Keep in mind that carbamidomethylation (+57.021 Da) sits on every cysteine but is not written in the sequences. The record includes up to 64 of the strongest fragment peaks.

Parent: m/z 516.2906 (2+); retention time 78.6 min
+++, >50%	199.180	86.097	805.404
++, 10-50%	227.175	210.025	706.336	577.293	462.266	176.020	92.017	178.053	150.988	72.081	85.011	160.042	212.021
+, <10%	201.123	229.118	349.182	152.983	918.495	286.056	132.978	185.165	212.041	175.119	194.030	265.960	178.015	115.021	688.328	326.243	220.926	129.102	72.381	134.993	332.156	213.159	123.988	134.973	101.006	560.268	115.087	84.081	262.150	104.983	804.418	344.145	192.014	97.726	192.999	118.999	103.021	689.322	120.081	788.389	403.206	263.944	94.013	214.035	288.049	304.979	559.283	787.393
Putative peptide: LIVEN(deam)LSSR
Estimated probability: 99%
PTMs: deamidation on N5
Monoisotopic mass: 1030.5659 Da
Error: +0.7 ppm
Explained intensity: 67%
Backbone bonds with an ion: 8 of 8
Protein match: Serine-arginine protein 55 (B52, P26686)
Species: Drosophila melanogaster
Observed mass: 1030.567 Da
Residues whose order the peaks leave open: none
Fragment annotation: {"y1 +R": 175.119, "y2 +S": 262.150, "y3 +S": 349.182, "y4 +L": 462.266, "y5 +N(deam)": 577.293, "y6 +E": 706.336, "y7 +V": 805.404, "y7++": 403.206, "y8 +I": 918.495, "b2 +LI": 227.175, "b3 +V": 326.243, "y3-NH3": 332.156, "y5-H2O": 559.283, "y5-NH3": 560.268, "y6-H2O": 688.328, "y7-H2O": 787.393, "a2": 199.180, "int(IV-CO)": 185.165, "int(LS)": 201.123, "int(IV)": 213.159, "int(VE)": 229.118, "int(VEN(deam))": 344.145, "V immonium": 72.081, "L/I immonium": 86.097}

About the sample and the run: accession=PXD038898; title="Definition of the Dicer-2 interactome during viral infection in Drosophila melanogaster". This one is from Drosophila melanogaster. The study maps in vivo protein partners of Dicer-2 in adult fruit flies by anti-GFP immunoprecipitation and mass spectrometry. Dicer-2 null flies complemented with wild-type, helicase-mutant or RNase III-mutant GFP::Dicer-2 were compared with control lines (wild-type and GFP-expressing) after mock (TRIS) or Drosophila C virus injection, in triplicate. Digestion of the proteins employed trypsin. Run on Q Exactive.